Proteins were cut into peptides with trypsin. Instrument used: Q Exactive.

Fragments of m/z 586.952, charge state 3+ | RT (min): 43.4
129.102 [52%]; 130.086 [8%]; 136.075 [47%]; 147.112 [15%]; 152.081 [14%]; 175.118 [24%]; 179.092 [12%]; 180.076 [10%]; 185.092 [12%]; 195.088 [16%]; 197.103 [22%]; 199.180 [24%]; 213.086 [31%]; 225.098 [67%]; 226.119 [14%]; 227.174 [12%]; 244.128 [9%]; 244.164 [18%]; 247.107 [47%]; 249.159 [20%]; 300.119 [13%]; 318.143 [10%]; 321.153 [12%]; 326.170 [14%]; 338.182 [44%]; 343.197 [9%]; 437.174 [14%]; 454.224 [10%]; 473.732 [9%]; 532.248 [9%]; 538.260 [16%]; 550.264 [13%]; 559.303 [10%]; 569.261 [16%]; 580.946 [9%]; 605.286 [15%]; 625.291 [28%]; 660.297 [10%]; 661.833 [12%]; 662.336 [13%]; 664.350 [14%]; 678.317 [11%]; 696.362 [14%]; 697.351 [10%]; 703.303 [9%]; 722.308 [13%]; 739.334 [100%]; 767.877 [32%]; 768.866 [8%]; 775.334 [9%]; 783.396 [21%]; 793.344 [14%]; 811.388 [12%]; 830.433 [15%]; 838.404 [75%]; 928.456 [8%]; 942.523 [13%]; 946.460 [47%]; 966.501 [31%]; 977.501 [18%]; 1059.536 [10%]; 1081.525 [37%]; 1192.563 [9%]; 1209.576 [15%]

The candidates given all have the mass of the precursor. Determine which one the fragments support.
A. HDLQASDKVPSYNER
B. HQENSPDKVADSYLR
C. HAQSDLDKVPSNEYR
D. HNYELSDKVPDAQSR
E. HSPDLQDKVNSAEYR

E fits best.

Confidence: 99%
Assignments:
136.08 → imm(Y)
175.12 → y1+
185.09 → SP internal
197.10 → a2+
213.09 → PD internal
225.10 → b2+
244.13 → DK internal
300.12 → SPD internal
321.15 → y2-NH3+
326.17 → PDL internal
338.18 → y2+
343.20 → DKV internal
437.17 → b4+
532.25 → b5-H2O+
538.26 → y4+
550.26 → b5+
580.95 → precursor-H2O+++
605.29 → y10++
625.29 → y5+
660.30 → b6-H2O+
661.83 → y11++
662.34 → y11++ M+1
678.32 → b6+
697.35 → PDLQDK internal
722.31 → y6-NH3+
739.33 → y6+
767.88 → y13++
775.33 → b7-H2O+
793.34 → b7+
811.39 → y14++
838.40 → y7+
966.50 → y8+
1081.53 → y9+
1192.56 → y10-NH3+
1209.58 → y10+